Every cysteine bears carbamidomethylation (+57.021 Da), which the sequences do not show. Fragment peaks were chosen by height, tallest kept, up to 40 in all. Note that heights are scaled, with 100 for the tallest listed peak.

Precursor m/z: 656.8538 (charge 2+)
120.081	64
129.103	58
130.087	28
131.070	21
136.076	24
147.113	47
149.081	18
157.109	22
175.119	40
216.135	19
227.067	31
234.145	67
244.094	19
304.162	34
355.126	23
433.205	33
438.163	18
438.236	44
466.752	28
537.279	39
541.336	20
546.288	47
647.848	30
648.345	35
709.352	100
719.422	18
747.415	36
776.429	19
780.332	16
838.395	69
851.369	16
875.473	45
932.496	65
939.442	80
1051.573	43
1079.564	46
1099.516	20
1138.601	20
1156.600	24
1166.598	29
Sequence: RPPGEPLQGFSK, probability 0.99
Modified residues: none
Elemental formula: C59H93N17O17
Precursor error: -0.4 ppm
Explained intensity: 55%
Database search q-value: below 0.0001
Protein match: RNA-binding protein MEX3A (MEX3A, A1L020)
Species: Homo sapiens
Measured neutral mass: 1311.693 Da
Stretches of unproven order: P2-E5, P6-L7
Fragment assignments: 120.081 (Imm-F), 129.103 (y1-H2O), 130.087 (y1-NH3), 147.113 (y1), 216.135 (y2-H2O), 234.145 (y2), 438.236 (y4), 466.752 (b9²⁺), 537.279 (b5), 647.848 (parent-H2O²⁺), 648.345 (parent-NH3²⁺), 719.422 (a7), 747.415 (b7), 776.429 (y7), 875.473 (b8), 932.496 (b9), 1051.573 (a10), 1079.564 (b10), 1138.601 (y11-H2O), 1156.600 (y11), 1166.598 (b11)
Likely co-fragmented peptide: EDQTEYLEER/2 at m/z 656.29, with 175.119 (y1), 304.162 (y2), 433.205 (y3), 546.288 (y4), 709.352 (y5), 838.395 (y6), 939.442 (y7)

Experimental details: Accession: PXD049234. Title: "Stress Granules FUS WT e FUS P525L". Organism(s): Homo sapiens. enzyme=trypsin. How were the spectra acquired? On Orbitrap Exploris 480, using HCD.